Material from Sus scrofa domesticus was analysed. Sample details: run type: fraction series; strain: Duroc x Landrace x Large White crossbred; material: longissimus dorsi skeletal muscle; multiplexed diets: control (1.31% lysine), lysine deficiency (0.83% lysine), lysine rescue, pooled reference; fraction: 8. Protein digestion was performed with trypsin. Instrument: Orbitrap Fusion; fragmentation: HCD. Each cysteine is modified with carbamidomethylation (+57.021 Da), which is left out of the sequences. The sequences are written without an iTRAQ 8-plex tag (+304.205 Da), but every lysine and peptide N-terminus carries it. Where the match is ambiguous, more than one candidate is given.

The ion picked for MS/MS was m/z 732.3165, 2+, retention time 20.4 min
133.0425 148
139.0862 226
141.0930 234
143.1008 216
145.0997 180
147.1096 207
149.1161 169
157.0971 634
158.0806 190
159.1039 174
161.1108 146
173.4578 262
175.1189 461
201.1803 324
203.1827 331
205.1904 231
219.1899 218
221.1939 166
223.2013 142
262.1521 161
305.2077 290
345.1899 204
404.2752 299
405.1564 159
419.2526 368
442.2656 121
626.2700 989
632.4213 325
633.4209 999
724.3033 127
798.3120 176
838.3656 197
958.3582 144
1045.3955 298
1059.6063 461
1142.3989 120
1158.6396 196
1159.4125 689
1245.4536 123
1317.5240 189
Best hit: NSCGDGFCSR (prob. 0.99)
Modified residues: only the fixed ones
Formula: C50[13C]7H90N19[15N]O21S2
Theoretical neutral mass: 1462.6236 Da
Share of listed intensity explained: 27%
Bonds covered: 6 of 9
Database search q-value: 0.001
Peak assignments: 133.0425 imm C(cam), 175.1189 y1, 262.1521 y2, 405.1564 y3-NH3, 419.2526 b1, 626.2700 y5, 798.3120 y7, 838.3656 b5, 958.3582 y8, 1045.3955 y9